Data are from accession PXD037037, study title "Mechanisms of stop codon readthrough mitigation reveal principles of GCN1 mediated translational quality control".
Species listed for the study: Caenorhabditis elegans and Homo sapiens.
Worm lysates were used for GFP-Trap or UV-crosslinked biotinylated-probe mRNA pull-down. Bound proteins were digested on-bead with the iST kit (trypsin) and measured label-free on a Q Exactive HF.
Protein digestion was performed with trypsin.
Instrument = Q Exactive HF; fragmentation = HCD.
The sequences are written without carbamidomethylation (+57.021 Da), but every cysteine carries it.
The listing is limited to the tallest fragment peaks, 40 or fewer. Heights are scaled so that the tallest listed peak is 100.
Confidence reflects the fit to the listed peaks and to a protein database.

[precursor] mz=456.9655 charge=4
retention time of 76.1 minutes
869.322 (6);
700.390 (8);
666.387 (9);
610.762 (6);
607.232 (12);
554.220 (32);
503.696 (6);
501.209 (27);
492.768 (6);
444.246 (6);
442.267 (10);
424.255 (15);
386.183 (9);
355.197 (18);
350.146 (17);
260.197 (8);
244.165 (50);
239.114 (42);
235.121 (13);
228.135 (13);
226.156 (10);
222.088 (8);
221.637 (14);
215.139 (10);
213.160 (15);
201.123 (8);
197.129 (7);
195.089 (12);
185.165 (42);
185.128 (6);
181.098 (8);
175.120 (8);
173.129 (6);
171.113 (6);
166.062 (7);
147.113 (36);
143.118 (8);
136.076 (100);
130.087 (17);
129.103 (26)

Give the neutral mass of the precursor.
1823.833 Da, the result of (m/z minus 1.00728) times 4.

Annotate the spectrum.
y1+ = 147.11; y2+ = 244.17; y4+ = 442.27; y4++ = 221.64; b2+ = 239.11; b3+ = 386.18; b4+ = 501.21; b9++ = 554.22; b10++ = 610.76; y1-H2O+ = 129.10; y1-NH3+ = 130.09; y2-H2O+ = 226.16; y4-H2O+ = 424.26; int. PH = 235.12; int. PHD = 350.15; int. PCPHD = 607.23; imm Y = 136.08

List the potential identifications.
THFDPCPHDLYPTPK
Confidence in the match: 99%

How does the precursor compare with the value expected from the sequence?
The m/z should be 456.9648 in theory, so the error is +1.5 ppm.

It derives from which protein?
Cathepsin B-like cysteine proteinase 6 (cpr-6, P43510, Caenorhabditis elegans), residues 218 to 232.